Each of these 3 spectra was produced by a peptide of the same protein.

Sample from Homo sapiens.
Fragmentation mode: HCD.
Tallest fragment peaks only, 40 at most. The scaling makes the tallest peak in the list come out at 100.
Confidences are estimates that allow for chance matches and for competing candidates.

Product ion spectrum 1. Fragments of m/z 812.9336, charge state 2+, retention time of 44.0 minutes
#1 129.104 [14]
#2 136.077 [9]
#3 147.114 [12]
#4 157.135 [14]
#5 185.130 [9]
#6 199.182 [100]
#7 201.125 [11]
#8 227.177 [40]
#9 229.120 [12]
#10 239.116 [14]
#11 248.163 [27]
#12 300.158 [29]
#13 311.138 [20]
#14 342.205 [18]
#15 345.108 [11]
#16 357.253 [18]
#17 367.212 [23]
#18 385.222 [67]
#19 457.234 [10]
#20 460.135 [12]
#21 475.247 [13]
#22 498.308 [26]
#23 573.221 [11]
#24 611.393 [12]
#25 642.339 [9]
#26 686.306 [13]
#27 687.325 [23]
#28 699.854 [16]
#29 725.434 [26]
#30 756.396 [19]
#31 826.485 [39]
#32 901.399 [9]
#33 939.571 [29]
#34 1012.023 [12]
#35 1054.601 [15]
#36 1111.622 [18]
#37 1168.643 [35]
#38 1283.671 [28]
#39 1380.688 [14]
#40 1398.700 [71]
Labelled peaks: 199.182 = a2 | 1398.700 = y13 | 385.222 = y3 | 227.177 = b2 | 826.485 = y7 | 1168.643 = y11 | 939.571 = y8 | 1283.671 = y12 | 248.163 = y2 | 725.434 = y6 | 498.308 = y4 | 367.212 = y3-H2O | 756.396 = y14 2+ | 1111.622 = y10 | 342.205 = b3 | 699.854 = y13 2+ | 1054.601 = y9 | 129.104 = y1-H2O | 1380.688 = y13-H2O | 239.116 = internal HT | 686.306 = b7 | 611.393 = y5 | 229.120 = internal LD | 147.114 = y1 | 201.125 = internal LD-CO | 345.108 = internal DDGG | 457.234 = b4 | 642.339 = y12 2+
Best hit: ILDDGGDLTNLIHTK
Est. probability: 0.99

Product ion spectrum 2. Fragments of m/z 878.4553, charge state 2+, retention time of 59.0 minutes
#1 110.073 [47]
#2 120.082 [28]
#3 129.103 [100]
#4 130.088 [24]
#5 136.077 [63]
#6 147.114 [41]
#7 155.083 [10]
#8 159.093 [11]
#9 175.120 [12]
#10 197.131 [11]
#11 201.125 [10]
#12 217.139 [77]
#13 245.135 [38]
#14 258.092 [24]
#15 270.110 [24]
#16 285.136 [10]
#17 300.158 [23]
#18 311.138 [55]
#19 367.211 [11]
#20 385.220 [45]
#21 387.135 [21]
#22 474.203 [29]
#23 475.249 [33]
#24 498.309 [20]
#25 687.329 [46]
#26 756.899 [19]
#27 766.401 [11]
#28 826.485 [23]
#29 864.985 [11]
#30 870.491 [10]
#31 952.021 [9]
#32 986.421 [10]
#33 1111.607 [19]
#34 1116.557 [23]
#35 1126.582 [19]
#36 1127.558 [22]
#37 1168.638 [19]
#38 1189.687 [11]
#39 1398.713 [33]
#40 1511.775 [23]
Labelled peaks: 129.103 = y1-H2O | 217.139 = a2 | 110.073 = H immonium | 385.220 = y3 | 147.114 = y1 | 245.135 = b2 | 1398.713 = y13 | 130.088 = y1-NH3 | 1511.775 = y14 | 826.485 = y7 | 498.309 = y4 | 1111.607 = y10 | 1168.638 = y11 | 367.211 = y3-H2O
Best hit: MILDDGGDLTNLIHTK
Est. probability: 0.99

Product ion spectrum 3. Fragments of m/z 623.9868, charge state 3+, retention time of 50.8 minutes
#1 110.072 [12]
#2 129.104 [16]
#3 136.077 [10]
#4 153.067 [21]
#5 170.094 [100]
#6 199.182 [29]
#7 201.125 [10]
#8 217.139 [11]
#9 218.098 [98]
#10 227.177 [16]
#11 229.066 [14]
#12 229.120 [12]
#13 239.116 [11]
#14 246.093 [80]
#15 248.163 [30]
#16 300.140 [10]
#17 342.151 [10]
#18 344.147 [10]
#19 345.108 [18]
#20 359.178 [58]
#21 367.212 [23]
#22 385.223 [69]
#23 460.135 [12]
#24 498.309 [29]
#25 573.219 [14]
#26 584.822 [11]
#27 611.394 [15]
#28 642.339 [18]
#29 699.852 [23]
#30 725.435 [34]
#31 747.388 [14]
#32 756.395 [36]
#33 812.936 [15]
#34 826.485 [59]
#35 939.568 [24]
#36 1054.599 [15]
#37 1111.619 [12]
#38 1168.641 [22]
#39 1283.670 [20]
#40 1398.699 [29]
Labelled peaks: 218.098 = a2 | 246.093 = b2 | 385.223 = y3 | 826.485 = y7 | 359.178 = b3 | 756.395 = y14 2+ | 725.435 = y6 | 248.163 = y2 | 1398.699 = y13 | 199.182 = internal IL-CO | 498.309 = y4 | 939.568 = y8 | 367.212 = y3-H2O | 699.852 = y13 2+ | 1168.641 = y11 | 1283.670 = y12 | 642.339 = y12 2+ | 345.108 = internal DDGG | 227.177 = internal IL | 129.104 = y1-H2O | 812.936 = y15 2+ | 1054.599 = y9 | 611.394 = y5 | 747.388 = y14-H2O 2+ | 229.066 = b2-NH3 | 1111.619 = y10 | 229.120 = internal LD | 110.072 = H immonium | 584.822 = y11 2+ | 239.116 = internal HT | 344.147 = internal LDD | 342.151 = b3-NH3 | 201.125 = internal LD-CO
Best hit: NMILDDGGDLTNLIHTK
Est. probability: 0.99

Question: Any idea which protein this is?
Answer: Adenosylhomocysteinase (AHCY, P23526).

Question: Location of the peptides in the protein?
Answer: NMILDDGGDLTNLIHTK (126-142), MILDDGGDLTNLIHTK (127-142), ILDDGGDLTNLIHTK (128-142).

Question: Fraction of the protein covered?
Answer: Residues covered: 17; residues in the protein: 432; coverage: 4%.